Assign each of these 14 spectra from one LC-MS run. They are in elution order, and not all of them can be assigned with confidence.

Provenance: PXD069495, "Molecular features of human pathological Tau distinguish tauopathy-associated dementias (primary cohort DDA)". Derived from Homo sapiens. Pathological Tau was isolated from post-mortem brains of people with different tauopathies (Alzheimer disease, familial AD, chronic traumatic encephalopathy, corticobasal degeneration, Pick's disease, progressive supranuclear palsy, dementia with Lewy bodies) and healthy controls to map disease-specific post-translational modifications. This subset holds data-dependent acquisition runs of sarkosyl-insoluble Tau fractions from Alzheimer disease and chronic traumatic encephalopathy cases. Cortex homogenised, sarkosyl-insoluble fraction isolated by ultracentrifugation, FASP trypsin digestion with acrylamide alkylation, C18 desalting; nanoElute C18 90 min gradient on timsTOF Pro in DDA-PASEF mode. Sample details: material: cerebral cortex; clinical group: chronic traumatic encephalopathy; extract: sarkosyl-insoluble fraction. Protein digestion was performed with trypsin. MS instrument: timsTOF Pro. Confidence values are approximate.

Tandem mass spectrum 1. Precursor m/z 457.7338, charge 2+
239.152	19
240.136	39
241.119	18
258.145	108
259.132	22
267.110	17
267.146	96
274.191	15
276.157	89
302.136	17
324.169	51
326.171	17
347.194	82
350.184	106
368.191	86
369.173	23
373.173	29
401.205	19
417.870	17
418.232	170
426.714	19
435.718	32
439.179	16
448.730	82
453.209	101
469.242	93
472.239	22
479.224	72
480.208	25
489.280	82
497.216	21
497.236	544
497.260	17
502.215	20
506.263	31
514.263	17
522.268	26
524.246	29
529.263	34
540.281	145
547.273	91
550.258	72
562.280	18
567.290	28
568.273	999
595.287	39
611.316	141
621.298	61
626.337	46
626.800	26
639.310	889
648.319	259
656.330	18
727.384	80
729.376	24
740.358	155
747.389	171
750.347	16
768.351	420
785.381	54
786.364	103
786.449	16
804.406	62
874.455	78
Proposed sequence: unidentified

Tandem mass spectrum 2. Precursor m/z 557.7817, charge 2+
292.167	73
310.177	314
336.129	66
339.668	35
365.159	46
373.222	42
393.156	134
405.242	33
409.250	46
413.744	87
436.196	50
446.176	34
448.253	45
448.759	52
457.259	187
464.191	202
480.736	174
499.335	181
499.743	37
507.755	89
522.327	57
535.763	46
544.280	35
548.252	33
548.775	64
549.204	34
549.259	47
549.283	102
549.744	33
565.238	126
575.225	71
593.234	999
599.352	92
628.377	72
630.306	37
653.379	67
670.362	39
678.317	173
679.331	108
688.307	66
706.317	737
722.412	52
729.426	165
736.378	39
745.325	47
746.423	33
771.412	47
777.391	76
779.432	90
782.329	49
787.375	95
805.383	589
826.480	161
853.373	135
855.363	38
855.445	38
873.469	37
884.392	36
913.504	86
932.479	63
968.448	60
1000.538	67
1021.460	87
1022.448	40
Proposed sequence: T(-h2o)DHGAEIVYK - 0.55; else TD(-h2o)HGAEIVYK - 0.35
Too few site-determining ions to place the modification firmly.
Protein's organism: Homo sapiens
Peak annotations, assuming the first:
593.234: b6
706.317: b7
805.383: b8
310.177: y2
464.191: b5
393.156: b4
565.238: a6
787.375: b8-H2O
779.432: y7
507.755: y9-NH3++
777.391: a8
292.167: y2-H2O
575.225: b6-H2O
688.307: b7-H2O
336.129: b3
548.775: parent-H2O++
968.448: b9
522.327: y4
722.412: y6
436.196: a5
365.159: a4
409.250: y3
446.176: b5-H2O

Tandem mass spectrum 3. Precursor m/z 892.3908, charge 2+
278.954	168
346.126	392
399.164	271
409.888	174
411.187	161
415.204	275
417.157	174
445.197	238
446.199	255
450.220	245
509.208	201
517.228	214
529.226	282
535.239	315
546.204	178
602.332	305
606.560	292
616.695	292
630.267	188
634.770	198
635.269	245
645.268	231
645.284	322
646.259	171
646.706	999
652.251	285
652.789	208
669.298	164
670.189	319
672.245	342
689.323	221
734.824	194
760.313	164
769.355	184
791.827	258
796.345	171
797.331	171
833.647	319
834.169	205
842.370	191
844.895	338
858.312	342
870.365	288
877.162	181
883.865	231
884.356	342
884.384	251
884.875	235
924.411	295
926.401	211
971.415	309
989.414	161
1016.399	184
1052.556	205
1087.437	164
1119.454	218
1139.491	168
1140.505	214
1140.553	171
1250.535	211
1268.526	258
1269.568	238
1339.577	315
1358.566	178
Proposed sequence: VSEEAESQQQW(diox)DTSK - 0.85
Molecular formula: C72H110N20O33; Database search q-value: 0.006; Protein's organism: Homo sapiens; Residues the ladder does not order: V1-E3, S7-Q8, Q10-W11, D12-K15
Peak annotations:
1339.577: y11
971.415: b9-NH3
924.411: y7
1268.526: y10
450.220: y4
635.269: y10++ M+1
445.197: b4
645.268: b6
883.865: parent-NH3++
1250.535: y10-H2O
634.770: y10++
734.824: y12++
796.345: y6
1139.491: y9

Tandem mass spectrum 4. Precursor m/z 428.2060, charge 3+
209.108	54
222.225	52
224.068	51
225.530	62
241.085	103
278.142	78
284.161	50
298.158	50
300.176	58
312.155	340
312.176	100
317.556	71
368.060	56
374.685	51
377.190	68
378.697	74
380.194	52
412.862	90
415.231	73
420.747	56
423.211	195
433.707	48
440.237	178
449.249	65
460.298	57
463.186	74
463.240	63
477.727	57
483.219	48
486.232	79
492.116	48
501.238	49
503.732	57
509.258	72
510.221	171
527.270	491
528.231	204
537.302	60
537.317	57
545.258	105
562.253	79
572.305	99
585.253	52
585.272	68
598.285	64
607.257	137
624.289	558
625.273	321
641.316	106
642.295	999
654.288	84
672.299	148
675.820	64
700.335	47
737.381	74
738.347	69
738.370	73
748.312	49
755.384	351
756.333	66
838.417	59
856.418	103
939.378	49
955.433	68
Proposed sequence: SE(-h2o)LDTIDSQHR - 0.50; else S(-h2o)ELDTIDSQHR - 0.25; else SELDT(-h2o)IDSQHR - 0.10
Too few site-determining ions to place the modification firmly.
Protein's organism: Homo sapiens
Peak annotations, assuming the first:
642.295: y5
624.289: y5-H2O
527.270: y4
755.384: y6
312.155: b3
625.273: y5-NH3
528.231: b5
423.211: y3-NH3
440.237: y3
510.221: b5-H2O
641.316: b6
856.418: y7
312.176: y2
486.232: y8++
737.381: y6-H2O
509.258: y4-H2O
738.347: y6-NH3
756.333: b7
598.285: y10++
838.417: y7-H2O
477.727: y8-NH3++
284.161: a3

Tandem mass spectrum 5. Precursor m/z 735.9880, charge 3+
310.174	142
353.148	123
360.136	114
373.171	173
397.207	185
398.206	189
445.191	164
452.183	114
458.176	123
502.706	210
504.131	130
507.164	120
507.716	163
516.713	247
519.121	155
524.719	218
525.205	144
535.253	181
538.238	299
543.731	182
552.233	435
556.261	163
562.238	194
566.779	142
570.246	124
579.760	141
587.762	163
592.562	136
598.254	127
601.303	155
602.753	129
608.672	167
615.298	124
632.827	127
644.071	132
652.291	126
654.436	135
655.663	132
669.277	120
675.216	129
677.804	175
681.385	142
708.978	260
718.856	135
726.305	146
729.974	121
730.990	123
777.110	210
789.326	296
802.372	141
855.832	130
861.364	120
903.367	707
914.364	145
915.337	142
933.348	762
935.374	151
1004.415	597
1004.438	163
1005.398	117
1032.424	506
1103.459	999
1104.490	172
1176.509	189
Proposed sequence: STEDRDNDVAVTNC(pam)AM(ox)SYK - 0.90
Molecular formula: C87H140N26O37S2; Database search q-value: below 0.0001; Protein's organism: Homo sapiens; Residues the ladder does not order: S1-D8, C14-M16, Y18-K19
Peak annotations:
1103.459: b10
933.348: b8
903.367: y7
1004.415: y8
1032.424: b9
552.233: b10++
789.326: y6
516.713: b9++
502.706: y8++
397.207: y3
507.716: b9-H2O++
587.762: y10++
310.174: y2
915.337: b8-H2O
598.254: y5-NH3
652.291: b12++
458.176: b8-H2O++
729.974: parent-H2O+++
507.164: NC(pam)AM(ox) internal
452.183: y7++

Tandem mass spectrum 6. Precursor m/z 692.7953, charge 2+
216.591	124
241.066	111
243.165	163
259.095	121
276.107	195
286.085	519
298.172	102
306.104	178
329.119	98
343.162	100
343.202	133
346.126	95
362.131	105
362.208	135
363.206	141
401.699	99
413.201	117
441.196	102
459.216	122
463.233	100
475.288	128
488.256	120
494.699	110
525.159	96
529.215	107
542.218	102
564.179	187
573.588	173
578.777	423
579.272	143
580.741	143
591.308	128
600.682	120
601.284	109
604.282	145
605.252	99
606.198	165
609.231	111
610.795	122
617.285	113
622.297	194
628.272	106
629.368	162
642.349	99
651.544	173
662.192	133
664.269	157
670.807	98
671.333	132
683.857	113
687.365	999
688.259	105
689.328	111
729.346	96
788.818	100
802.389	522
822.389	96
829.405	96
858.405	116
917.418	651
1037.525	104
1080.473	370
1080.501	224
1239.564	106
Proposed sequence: EC(pam)YDDPDISAGK at M+1 - 0.99
Molecular formula: C57H86N14O24S; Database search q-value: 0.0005; Protein's organism: Homo sapiens; Residues the ladder does not order: E1-C2, P6-D7, S9-K12
Peak annotations:
687.365: y7
917.418: y9
802.389: y8
286.085: b2-H2O
1080.473: y10
564.179: b4-H2O
362.208: y4
475.288: y5
459.216: y9++
413.201: PDIS internal
441.196: DPDI internal
401.699: y8++

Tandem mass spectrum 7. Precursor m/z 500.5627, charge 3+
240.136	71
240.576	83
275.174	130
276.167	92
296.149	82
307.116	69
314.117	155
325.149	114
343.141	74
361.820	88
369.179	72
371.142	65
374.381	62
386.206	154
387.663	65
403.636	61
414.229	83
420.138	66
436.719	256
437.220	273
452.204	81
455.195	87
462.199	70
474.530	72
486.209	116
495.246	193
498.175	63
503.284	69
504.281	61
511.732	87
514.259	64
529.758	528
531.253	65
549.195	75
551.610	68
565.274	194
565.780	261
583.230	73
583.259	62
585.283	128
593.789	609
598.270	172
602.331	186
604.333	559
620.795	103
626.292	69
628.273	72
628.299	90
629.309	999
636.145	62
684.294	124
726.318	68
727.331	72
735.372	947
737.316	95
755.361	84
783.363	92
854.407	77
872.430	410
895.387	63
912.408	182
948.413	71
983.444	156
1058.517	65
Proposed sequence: (pyro)-EMAGAWHMTVEQK - 0.75
Peak annotations:
629.309: y11++
735.372: y6
593.789: y10++
604.333: y5
529.758: y8++
872.430: y7
437.220: y7++ M+1
565.780: y9++ M+1
436.719: y7++
565.274: y9++
314.117: b3
386.206: y3-H2O
275.174: y2
585.283: y10-NH3++
620.795: y11-NH3++
452.204: GAWH internal
503.284: y4
371.142: b4
1058.517: y8

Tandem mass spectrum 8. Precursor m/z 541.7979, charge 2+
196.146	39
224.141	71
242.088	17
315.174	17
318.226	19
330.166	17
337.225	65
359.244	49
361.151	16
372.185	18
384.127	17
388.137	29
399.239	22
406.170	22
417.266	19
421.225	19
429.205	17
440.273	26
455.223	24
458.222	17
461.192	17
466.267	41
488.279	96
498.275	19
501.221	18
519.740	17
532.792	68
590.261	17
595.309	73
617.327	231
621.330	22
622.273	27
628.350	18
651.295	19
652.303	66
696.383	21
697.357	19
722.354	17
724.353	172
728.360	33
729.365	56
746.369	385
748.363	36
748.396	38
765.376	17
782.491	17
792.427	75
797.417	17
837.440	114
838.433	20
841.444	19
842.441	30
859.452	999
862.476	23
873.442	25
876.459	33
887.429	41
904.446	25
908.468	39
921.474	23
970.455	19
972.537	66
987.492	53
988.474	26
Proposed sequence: unassigned

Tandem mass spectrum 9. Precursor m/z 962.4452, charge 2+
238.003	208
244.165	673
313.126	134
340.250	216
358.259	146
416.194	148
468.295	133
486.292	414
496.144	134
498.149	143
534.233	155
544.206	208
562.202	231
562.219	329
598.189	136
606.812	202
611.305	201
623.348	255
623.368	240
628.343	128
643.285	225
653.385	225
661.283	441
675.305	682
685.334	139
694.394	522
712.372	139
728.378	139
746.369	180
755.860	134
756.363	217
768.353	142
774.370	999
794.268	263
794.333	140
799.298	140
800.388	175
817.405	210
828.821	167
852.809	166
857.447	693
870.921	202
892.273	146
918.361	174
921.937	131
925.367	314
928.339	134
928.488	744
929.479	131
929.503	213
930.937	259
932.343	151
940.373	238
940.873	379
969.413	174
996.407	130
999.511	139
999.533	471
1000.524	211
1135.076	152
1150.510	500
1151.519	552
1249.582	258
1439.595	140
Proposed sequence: IEGDM(ox)IVC(triox)AAYAHELPK - 0.90
Molecular formula: C82H130N20O29S2; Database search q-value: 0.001; Protein's organism: Homo sapiens; Residues the ladder does not order: I1-M5, E14-L15, P16-K17
Peak annotations:
774.370: b7
928.488: y8
857.447: y7
675.305: b6
244.165: y2
1151.519: y10 M+1
694.394: y6
1150.510: y10
999.533: y9
486.292: y4
562.219: b5
925.367: b8
1249.582: y11
623.348: y5
756.363: b7-H2O
544.206: b5-H2O
611.305: b6-CH4SO
996.407: b9

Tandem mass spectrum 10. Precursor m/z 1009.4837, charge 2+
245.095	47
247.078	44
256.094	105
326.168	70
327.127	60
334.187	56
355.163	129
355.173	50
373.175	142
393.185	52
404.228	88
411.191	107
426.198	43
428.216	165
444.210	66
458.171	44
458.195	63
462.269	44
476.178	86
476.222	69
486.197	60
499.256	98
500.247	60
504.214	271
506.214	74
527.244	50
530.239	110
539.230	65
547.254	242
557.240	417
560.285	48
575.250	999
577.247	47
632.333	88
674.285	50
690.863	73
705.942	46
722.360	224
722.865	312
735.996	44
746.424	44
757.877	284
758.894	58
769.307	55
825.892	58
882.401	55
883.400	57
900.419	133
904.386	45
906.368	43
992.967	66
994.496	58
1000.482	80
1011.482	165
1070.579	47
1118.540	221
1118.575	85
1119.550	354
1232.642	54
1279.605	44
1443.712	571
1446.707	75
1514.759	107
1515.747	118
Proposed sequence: N(deam)GTVMAPDLPEM(ox)LDLAGTR - 0.85; else N(deam)GTVMAPDLP(ox)EMLDLAGTR - 0.05
Too few site-determining ions to place the modification firmly.
Molecular formula: C84H140N22O31S2; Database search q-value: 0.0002; Protein's organism: Homo sapiens; Residues the ladder does not order: N1-V4, P7-L9, P10-L13, D14-L15, A16-R19
Peak annotations, assuming the first:
575.250: b6
1443.712: y13
557.240: b6-H2O
722.865: y13++ M+1
757.877: y14++
504.214: b5
547.254: a6
722.360: y13++
1118.540: y10
373.175: b4
900.419: b9
355.163: b4-H2O
1514.759: y14
256.094: b3-H2O
632.333: y6
404.228: y4
1000.482: parent-H2O++
486.197: b5-H2O
883.400: b9-NH3
769.307: b8-H2O
882.401: b9-H2O

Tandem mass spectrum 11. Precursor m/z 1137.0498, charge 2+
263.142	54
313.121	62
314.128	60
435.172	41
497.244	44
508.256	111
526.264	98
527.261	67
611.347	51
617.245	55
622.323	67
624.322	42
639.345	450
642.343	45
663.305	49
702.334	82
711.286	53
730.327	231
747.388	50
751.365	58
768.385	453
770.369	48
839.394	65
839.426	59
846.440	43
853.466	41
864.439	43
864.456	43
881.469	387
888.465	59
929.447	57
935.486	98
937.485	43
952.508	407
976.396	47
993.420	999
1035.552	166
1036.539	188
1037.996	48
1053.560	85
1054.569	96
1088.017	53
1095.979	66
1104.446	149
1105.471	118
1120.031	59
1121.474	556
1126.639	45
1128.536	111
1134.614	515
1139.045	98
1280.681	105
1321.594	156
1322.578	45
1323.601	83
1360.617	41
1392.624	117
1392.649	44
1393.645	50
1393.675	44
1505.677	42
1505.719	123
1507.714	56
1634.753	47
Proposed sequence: no reliable match

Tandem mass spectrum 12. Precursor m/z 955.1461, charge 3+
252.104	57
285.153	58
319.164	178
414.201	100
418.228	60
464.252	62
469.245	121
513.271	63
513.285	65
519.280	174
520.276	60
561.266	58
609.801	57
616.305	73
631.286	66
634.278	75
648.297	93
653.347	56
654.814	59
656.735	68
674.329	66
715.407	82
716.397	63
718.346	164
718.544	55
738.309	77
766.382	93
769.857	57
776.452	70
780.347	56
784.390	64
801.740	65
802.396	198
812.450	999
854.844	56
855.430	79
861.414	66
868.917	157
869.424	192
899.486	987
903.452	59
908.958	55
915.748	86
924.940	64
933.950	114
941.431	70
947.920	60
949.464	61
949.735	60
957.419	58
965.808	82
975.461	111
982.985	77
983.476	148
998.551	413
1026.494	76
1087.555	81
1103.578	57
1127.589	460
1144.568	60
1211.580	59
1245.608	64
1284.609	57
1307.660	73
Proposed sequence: EPLFESVTSLDSFGNLEVSPPVTVN(deam)GK - 0.85
Molecular formula: C128H199N29O45; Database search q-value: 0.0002; Protein's organism: Homo sapiens; Residues the ladder does not order: E1-E5, S6-V7, S9-L10, D11-L16, P21-V22, N25-K27
Peak annotations:
812.450: y8
899.486: y9
1127.589: y11
998.551: y10
802.396: b7
319.164: y3
519.280: y5
469.245: b4-H2O
414.201: GNLE internal
715.407: y7
616.305: b5
784.390: b7-H2O
949.464: parent-NH3+++
418.228: y4
903.452: b8
1103.578: b10

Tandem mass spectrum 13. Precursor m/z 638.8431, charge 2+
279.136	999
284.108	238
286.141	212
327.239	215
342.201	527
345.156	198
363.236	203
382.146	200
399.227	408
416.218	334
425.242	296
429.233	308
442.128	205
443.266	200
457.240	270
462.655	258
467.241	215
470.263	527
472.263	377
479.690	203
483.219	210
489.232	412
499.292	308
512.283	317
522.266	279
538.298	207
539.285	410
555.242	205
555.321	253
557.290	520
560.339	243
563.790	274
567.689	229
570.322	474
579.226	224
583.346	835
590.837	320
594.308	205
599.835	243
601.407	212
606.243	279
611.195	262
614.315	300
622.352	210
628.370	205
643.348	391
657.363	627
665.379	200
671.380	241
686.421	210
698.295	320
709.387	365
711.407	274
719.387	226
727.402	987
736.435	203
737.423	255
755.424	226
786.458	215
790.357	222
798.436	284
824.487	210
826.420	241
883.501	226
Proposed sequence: DLLGAISGIASPY - 0.99
Molecular formula: C58H93N13O19; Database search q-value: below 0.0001; Protein's organism: Homo sapiens; Residues the ladder does not order: D1-L3, S7-G8, I9-S11, P12-Y13
Peak annotations:
279.136: y2
727.402: b8
583.346: b6
342.201: b3
470.263: b5
399.227: b4
709.387: b8-H2O

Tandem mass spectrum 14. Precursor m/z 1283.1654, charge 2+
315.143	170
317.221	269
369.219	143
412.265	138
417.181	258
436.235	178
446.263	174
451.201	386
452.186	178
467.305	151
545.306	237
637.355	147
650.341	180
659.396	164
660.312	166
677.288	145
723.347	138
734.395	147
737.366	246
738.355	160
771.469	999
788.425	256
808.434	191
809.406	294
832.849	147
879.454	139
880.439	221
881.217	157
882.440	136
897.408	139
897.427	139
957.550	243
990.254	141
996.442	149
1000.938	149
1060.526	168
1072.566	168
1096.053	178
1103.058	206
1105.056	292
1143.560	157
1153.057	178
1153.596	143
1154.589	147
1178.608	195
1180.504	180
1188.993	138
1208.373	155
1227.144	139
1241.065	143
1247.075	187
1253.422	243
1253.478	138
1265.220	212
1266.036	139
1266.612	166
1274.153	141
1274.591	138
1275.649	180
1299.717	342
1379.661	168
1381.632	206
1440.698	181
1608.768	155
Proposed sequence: IFVQGIIWDINSFDQWGVELGK at M+1 - 0.35; else IFVQGIIWDINSFDQ(deam)WGVELGK - 0.05
The extra dalton could be deamidation or an isotope peak.
Peak annotations, assuming the first:
771.469: b7
1299.717: b11
317.221: y3
788.425: y7
957.550: b8
545.306: b5
1103.058: y19++
446.263: y4
1072.566: b9
1379.661: y12
738.355: y13-NH3++
1143.560: y20-H2O++
1274.153: parent-NH3++
897.427: y15++